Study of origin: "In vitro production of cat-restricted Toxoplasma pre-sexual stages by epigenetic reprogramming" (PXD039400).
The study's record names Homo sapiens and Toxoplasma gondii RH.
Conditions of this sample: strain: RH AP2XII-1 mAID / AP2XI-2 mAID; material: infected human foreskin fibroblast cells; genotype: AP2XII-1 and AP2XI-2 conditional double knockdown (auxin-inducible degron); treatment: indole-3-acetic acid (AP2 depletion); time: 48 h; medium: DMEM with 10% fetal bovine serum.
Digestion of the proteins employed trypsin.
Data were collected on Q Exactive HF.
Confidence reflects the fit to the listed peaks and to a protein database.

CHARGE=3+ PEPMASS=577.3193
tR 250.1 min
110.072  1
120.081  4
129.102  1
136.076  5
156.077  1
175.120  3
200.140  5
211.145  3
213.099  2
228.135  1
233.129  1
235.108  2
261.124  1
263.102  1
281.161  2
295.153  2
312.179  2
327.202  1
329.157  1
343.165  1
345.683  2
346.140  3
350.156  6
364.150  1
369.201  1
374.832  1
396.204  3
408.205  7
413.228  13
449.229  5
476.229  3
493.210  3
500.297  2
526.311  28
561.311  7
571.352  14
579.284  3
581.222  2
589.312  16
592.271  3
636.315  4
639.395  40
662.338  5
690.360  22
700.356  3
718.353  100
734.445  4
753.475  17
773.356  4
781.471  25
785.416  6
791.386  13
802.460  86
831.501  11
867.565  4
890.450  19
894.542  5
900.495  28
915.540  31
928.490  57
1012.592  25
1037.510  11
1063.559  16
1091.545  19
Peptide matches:
* GRDFLEPLYLLTHR, probability 0.99
Monoisotopic mass: 1728.9311 Da; Precursor error: +2.8 ppm; Matched intensity: 72%; Bond coverage: 11 of 13; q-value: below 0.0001; From protein: Importin-beta N-terminal domain-containing protein (BN1205_063990, V4ZJA7); Location: 441-454; Protein's organism: Toxoplasma gondii
Fragment assignments:
110.072  1 immonium H
120.081  4 immonium F
129.102  1 ?
136.076  5 immonium Y
156.077  1 b3-H2O++
175.120  3 y1
200.140  5 ?
211.145  3 int PL
213.099  2 ?
228.135  1 ?
233.129  1 ?
235.108  2 int DF-CO
261.124  1 ?
263.102  1 int DF
281.161  2 ?
295.153  2 ?
312.179  2 y2
327.202  1 ?
329.157  1 b3
343.165  1 ?
345.683  2 ?
346.140  3 ?
350.156  6 ?
364.150  1 ?
369.201  1 ?
374.832  1 ?
396.204  3 y3-NH3
408.205  7 b7++
413.228  13 y3
449.229  5 ?
476.229  3 b4
493.210  3 ?
500.297  2 ?
526.311  28 y4
561.311  7 ?
571.352  14 ?
579.284  3 ?
581.222  2 ?
589.312  16 b5
592.271  3 ?
636.315  4 ?
639.395  40 y5
662.338  5 ?
690.360  22 a6
700.356  3 ?
718.353  100 b6
734.445  4 ?
753.475  17 ?
773.356  4 ?
781.471  25 ?
785.416  6 ?
791.386  13 ?
802.460  86 y6
831.501  11 ?
867.565  4 ?
890.450  19 ?
894.542  5 ?
900.495  28 a8
915.540  31 y7
928.490  57 b8
1012.592  25 y8
1037.510  11 ?
1063.559  16 a9
1091.545  19 b9